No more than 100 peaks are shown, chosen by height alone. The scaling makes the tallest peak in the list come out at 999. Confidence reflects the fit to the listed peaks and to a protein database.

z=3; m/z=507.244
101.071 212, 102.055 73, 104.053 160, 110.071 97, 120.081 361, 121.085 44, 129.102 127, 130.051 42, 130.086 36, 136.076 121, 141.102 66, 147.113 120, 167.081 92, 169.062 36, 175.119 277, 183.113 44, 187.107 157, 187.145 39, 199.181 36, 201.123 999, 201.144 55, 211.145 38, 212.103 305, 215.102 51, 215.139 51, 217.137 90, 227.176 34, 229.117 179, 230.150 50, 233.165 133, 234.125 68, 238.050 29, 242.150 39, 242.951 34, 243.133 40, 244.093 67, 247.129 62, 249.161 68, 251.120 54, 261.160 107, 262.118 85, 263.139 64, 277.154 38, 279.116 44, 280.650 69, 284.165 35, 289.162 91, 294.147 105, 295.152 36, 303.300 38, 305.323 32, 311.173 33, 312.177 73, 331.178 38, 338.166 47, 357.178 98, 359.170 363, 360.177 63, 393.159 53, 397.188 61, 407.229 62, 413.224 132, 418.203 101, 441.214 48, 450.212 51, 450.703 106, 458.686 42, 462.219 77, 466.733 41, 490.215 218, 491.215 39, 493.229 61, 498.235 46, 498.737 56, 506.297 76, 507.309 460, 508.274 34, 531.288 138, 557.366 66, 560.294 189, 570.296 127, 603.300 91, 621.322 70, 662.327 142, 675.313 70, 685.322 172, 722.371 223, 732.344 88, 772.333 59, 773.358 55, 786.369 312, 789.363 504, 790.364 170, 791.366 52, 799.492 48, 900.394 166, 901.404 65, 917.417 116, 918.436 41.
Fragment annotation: y1 175.119, y2 312.177, y3 413.224, y4 560.294, y4++ 280.650, y5 675.313, y5++ 338.166, y6 732.344, y7 789.363, y8 917.417, b2 212.103, b3 359.170, b4 490.215, b5 603.300, y7-NH3 772.333, y8-NH3 900.394, y8-H2O++ 450.212, y8-NH3++ 450.703, a3 331.178, a4 462.219, int NFM 393.159, imm(Q) 101.071, imm(M) 104.053, imm(H) 110.071, imm(F) 120.081, imm(F) iso1 121.085, b3 iso1 360.177, b4 iso1 491.215, y7 iso1 790.364, y7 iso2 791.366, y8-NH3 iso1 901.404
Proposed sequence: PNFMIQGGDFTHR
How sure: near certain
Molecular formula: C67H98N20O19S | Explained intensity: 40% | Precursor neutral mass: 1518.710 Da | Order not fixed by the main ion series: P1-N2

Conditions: Digestion of the proteins employed trypsin. Fragmented using HCD.